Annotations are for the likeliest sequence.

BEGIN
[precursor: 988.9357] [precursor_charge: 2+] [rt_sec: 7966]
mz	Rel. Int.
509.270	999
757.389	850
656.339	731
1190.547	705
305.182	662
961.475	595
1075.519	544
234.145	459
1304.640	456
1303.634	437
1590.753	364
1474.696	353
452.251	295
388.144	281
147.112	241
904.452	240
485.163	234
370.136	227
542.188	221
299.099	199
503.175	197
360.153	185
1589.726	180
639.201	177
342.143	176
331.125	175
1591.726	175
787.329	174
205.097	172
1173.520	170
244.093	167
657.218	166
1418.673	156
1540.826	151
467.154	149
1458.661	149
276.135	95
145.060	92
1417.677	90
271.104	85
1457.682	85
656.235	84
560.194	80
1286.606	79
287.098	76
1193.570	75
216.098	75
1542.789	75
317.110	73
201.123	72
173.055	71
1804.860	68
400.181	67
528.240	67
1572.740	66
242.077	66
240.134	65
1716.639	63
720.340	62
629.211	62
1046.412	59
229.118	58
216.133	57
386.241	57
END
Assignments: 145.060 (a2) | 147.112 (y1) | 173.055 (b2) | 201.123 (int. LD-CO) | 205.097 (int. GF) | 216.098 (int. SGA) | 216.133 (y2-H2O) | 229.118 (int. LD) | 234.145 (y2) | 242.077 (b3-H2O) | 244.093 (int. GAD) | 276.135 (int. GFA) | 287.098 (int. DGN) | 299.099 (b4-H2O) | 305.182 (y3) | 317.110 (b4) | 331.125 (int. SGAD) | 360.153 (a5) | 370.136 (b5-H2O) | 388.144 (b5) | 400.181 (int. DGNL) | 452.251 (y4) | 485.163 (b6-H2O) | 503.175 (b6) | 509.270 (y5) | 542.188 (b7-H2O) | 560.194 (b7) | 656.235 (b8-H2O) | 656.339 (y6) | 657.218 (b8-NH3) | 757.389 (y7) | 787.329 (b9) | 904.452 (y8) | 961.475 (y9) | 1075.519 (y10) | 1173.520 (y11-NH3) | 1190.547 (y11) | 1286.606 (y12-NH3) | 1303.634 (y12) | 1304.640 (y12 iso1) | 1417.677 (y13) | 1457.682 (y14-NH3) | 1474.696 (y14) | 1589.726 (y15)
Proposed sequence: N[+0.9840]GSGADGNLDNGFTFGFASK
Match confidence: very high
Mods: deamidation on N1
Error: +1.0 ppm
Explained intensity: 83%
Cleavages seen: 17 of 19
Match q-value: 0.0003
From protein: Alginate export domain-containing protein (B9G79_02685, A0A1Z3N565)
Protein positions: 451-470
Order taken from the database: N1-G2, S3-G4

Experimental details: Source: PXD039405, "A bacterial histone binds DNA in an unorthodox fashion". Recorded for this sample: organism: Bdellovibrio bacteriovorus; material: cells; extract: whole cell extract; method: Q Exactive, HCD, 120 min gradient. Peptides were generated by digestion with trypsin. The fragments were produced by HCD.